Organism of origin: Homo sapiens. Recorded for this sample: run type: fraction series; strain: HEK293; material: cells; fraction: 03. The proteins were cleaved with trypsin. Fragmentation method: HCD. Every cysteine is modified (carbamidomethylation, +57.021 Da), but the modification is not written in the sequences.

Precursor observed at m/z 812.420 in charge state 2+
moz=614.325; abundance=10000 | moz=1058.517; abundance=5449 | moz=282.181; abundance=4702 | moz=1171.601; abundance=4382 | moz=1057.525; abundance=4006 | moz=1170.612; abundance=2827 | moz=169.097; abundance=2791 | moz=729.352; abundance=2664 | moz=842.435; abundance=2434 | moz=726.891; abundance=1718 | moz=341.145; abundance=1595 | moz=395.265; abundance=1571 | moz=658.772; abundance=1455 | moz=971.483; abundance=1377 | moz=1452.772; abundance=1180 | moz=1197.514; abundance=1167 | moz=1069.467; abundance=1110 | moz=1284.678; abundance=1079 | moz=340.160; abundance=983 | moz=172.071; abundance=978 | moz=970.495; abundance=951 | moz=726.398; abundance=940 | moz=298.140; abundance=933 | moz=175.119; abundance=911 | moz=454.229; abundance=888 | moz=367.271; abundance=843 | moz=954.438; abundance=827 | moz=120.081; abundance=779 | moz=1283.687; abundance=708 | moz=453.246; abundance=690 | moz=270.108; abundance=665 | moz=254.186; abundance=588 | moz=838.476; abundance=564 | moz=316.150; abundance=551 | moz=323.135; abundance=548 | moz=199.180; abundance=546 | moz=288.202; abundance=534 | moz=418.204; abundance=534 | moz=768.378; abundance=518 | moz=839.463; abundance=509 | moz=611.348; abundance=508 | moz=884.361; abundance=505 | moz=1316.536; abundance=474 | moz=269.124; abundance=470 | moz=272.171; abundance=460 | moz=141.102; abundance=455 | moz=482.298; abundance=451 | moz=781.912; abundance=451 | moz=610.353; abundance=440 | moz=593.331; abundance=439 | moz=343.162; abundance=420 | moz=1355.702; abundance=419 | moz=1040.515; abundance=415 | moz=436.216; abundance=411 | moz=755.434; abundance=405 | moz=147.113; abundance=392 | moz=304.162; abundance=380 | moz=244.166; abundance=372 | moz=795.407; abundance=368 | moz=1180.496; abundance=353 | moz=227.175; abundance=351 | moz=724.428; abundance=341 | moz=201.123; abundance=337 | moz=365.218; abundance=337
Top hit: [Carbamyl]-QPAIISQ[Deamidated]LDPVNER
P(correct): 98%
Modifications: carbamylation on the N-terminus and deamidation on Q7; Matched intensity: 64%; Species: Homo sapiens; Observed mass: 1622.825 Da
Marked peaks: {"141.102": "internal-PA-CO", "169.097": "internal-PA", "172.071": "b(1)", "175.119": "y(1)", "199.180": "internal-II-CO", "201.123": "internal-IS", "227.175": "internal-II", "269.124": "b(2)", "282.181": "internal-PAI", "304.162": "y(2)", "323.135": "b(3)-NH3", "340.160": "b(3)", "343.162": "internal-VNE", "395.265": "internal-PAII", "418.204": "y(3)", "436.216": "b(4)-NH3", "453.246": "b(4)", "482.298": "internal-PAIIS", "614.325": "y(5)", "726.891": "y(13)^2+", "729.352": "y(6)", "842.435": "y(7)", "954.438": "y(8)-NH3", "971.483": "y(8)", "1040.515": "y(9)-H2O", "1058.517": "y(9)", "1171.601": "y(10)", "1284.678": "y(11)", "1355.702": "y(12)", "1452.772": "y(13)"}